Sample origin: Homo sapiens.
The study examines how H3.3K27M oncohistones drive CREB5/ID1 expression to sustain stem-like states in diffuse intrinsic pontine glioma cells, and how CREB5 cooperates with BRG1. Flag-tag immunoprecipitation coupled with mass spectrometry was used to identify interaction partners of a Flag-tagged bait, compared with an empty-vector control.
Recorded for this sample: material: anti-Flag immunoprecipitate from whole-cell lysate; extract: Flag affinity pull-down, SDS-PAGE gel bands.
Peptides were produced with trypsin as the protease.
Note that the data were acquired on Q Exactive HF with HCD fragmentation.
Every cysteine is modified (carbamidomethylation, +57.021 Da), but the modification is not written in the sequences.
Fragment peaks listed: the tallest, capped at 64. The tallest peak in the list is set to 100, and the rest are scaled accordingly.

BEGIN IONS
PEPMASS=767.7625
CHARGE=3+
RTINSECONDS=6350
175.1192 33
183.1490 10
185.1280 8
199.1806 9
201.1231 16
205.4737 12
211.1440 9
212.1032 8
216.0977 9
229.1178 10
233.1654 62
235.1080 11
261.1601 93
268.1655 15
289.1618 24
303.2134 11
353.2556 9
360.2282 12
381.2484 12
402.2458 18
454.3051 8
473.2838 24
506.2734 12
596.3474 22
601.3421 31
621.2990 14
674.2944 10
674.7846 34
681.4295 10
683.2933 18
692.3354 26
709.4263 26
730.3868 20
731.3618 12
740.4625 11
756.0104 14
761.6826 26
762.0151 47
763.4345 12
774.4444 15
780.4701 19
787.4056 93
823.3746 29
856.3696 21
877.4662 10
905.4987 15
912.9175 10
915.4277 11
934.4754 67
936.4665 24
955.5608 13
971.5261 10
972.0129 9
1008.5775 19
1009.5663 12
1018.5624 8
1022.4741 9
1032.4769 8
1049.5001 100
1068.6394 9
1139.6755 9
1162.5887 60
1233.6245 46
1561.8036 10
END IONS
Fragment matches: {"175.12": "y1", "289.16": "y2", "402.25": "y3", "473.28": "y4", "601.34": "y5", "730.39": "y6", "787.41": "y7", "934.48": "y8", "1049.50": "y9", "1162.59": "y10", "1233.62": "y11", "1561.80": "y14", "971.53": "y18++", "261.16": "b2", "360.23": "b3", "955.56": "b9", "1068.64": "b10", "1139.68": "b11", "1032.48": "y9-NH3", "233.17": "a2", "183.15": "int PL-CO", "185.13": "int IA", "201.12": "int ID-CO", "211.14": "int PL", "216.10": "int TN", "229.12": "int ID", "268.17": "int PLG", "381.25": "int PLGI"}
Potential peptides:
#1 FLVPLGITNIAIDFGEQALNR 0.99
Mods: none
Theoretical neutral mass: 2300.2529 Da
Mass error: +5.6 ppm
Share of listed intensity explained: 59%
Backbone bonds with an ion: 15 of 20
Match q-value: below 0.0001
Protein: Mineralization regulator ANKH (ANKH, Q9HCJ1)
Protein's organism: Homo sapiens
Stretches of unproven order: F1-L2, P4-I7, T8-N9